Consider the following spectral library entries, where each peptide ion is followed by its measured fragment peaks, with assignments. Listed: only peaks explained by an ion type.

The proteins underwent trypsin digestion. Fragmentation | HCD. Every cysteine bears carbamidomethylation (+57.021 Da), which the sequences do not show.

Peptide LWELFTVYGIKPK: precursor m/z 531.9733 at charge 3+
147.113 <24> (y1+)
159.091 <47> (Imm-W)
226.155 <11> (y2-H2O+)
244.165 <63> (y2+)
272.174 <50> (a2+)
300.172 <20> (b2+)
372.261 <51> (y3+)
429.212 <23> (b3+)
542.368 <69> (y5+)
705.422 <100> (y6+)
905.544 <46> (y8+)
1052.604 <15> (y9+)
Chance of being right: 0.95